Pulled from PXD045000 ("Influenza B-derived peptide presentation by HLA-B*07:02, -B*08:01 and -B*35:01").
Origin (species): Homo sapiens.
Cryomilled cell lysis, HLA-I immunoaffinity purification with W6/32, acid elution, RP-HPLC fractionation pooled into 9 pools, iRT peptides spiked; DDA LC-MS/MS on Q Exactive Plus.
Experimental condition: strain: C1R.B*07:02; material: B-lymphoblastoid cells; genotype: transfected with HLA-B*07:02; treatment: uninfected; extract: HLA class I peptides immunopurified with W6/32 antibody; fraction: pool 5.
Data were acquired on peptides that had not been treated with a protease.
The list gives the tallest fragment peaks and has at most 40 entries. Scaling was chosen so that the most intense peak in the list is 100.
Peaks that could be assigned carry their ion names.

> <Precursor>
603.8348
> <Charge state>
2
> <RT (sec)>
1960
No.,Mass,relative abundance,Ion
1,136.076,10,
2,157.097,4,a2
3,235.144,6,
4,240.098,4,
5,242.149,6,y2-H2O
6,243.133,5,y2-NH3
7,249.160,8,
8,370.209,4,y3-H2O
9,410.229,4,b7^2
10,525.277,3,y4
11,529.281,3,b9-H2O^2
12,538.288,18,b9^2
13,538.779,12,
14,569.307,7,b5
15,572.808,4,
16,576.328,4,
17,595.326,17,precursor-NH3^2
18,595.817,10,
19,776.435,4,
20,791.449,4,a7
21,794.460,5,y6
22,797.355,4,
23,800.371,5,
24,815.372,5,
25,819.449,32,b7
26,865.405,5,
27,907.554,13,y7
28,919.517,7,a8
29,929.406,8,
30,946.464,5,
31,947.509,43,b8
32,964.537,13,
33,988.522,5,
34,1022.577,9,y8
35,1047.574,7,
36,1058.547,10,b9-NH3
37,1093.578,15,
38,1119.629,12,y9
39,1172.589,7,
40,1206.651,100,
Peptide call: SPDLRLHQQL - 99%
Theoretical neutral mass: 1205.6517 Da
Cleavages seen: 9 of 9
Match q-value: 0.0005
From protein: Xylulose kinase (XYLB, O75191)
Protein positions: 116-125
Species: Homo sapiens
Precursor neutral mass: 1205.655 Da
Order taken from the database: none